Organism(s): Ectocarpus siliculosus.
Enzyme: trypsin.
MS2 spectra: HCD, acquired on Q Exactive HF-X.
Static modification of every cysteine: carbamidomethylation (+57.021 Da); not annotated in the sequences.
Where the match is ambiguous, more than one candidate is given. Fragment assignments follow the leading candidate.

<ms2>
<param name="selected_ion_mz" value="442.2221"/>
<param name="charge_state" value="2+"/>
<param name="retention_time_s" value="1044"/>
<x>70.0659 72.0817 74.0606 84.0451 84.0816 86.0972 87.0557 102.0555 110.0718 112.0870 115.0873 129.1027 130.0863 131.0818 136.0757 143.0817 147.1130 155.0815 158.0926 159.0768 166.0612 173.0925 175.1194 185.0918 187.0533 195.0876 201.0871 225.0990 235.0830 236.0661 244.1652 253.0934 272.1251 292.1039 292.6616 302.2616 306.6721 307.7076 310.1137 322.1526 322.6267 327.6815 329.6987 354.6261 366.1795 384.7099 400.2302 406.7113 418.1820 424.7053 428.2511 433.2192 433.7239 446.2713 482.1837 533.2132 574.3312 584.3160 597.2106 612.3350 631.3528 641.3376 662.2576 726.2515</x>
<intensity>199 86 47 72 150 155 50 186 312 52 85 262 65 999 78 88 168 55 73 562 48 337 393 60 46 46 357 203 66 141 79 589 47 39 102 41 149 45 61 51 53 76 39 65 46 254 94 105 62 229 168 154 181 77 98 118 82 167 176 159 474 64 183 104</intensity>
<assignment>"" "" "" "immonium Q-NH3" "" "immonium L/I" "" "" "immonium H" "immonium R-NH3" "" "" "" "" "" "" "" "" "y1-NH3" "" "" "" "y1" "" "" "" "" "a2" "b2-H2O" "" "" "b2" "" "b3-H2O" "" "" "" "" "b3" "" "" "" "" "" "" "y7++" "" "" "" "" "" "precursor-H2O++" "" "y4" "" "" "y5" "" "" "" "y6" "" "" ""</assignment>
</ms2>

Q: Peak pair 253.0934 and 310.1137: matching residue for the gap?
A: Gap 57.0203: glycine (G), residue mass 57.0215.

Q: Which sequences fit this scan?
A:
1. DHGQSIAR: 0.99

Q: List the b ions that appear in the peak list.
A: b2 and b3.

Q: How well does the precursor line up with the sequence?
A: The calculated value is m/z 442.2227, and the resulting error is -1.3 ppm.